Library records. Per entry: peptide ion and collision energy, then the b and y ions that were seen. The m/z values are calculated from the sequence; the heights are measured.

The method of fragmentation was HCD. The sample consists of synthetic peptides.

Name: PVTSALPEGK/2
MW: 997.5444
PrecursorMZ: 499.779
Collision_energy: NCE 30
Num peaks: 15
147.113 2 y1
197.128 41 b2
204.134 15 y2
298.176 10 b3
333.177 1 y3
385.208 2 b4
430.230 62 y4
456.245 6 b5
543.314 9 y5
569.329 4 b6
614.351 9 y6
701.383 19 y7
795.425 1 b8
802.430 100 y8
901.499 17 y9

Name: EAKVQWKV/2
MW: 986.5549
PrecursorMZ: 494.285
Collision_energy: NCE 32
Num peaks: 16
118.086 32 y1
201.087 11 b2
246.181 97 y2
329.182 17 b3
394.245 38 y6^2
428.250 35 b4
429.763 36 y7^2
432.261 51 y3
435.745 100 b7^2
556.309 33 b5
560.319 46 y4
659.388 60 y5
742.388 32 b6
787.482 48 y6
858.520 10 y7
870.483 17 b7

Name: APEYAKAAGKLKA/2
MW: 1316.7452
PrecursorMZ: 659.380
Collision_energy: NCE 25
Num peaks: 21
169.097 8 b2
218.150 28 y2
298.140 12 b3
331.234 10 y3
461.203 7 b4
510.814 6 y10^2
532.240 8 b5
550.809 10 b11^2
575.335 10 y11^2
614.856 100 b12^2
623.861 61 y12^2
658.425 17 y7
660.335 13 b6
731.372 5 b7
786.520 10 y8
802.409 6 b8
857.557 7 y9
987.526 9 b10
1020.620 10 y10
1100.610 23 b11
1149.663 10 y11

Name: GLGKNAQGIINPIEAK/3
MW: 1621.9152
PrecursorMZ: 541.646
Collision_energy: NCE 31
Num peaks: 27
147.113 7 y1
171.113 17 b2
218.150 15 y2
228.134 17 b3
279.168 12 y5^2
335.188 2 b7^2
336.190 1 y6^2
347.193 19 y3
363.698 10 b8^2
420.240 1 b9^2
460.277 7 y4
470.272 6 b5
557.329 100 y5
669.368 22 b7
671.372 77 y6
698.401 1 y13^2
726.389 76 b8
726.912 24 y14^2
784.456 84 y7
839.473 39 b9
897.540 7 y8
952.557 2 b10
954.562 30 y9
1066.600 2 b11
1082.620 4 y10
1153.658 2 y11
1267.700 1 y12

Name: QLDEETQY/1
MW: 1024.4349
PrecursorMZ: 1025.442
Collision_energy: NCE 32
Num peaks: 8
242.150 100 b2
310.140 60 y2
357.177 93 b3
411.187 21 y3
486.219 83 b4
615.262 69 b5
716.310 45 b6
844.368 26 b7

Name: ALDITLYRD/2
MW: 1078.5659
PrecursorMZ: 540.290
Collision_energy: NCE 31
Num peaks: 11
185.128 34 b2
290.146 5 y2
300.155 53 b3
413.239 2 b4
453.209 17 y3
514.287 3 b5
566.293 24 y4
667.341 85 y5
780.425 35 y6
895.452 100 y7
1008.536 2 y8

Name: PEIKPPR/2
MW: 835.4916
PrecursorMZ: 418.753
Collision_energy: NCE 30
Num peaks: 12
175.119 17 y1
227.103 97 b2
249.163 4 y4^2
272.172 5 y2
305.705 7 y5^2
340.187 18 b3
369.224 100 y3
370.227 25 y6^2
468.282 3 b4
497.319 54 y4
610.404 96 y5
739.446 45 y6

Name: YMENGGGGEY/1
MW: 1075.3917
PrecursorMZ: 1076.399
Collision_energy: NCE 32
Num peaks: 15
182.081 22 y1
295.111 100 b2
311.124 11 y2
424.154 46 b3
425.167 12 y4
482.188 6 y5
538.197 22 b4
539.210 26 y6
595.218 23 b5
652.240 5 b6
653.253 22 y7
709.261 8 b7
766.282 10 b8
782.295 7 y8
895.325 14 b9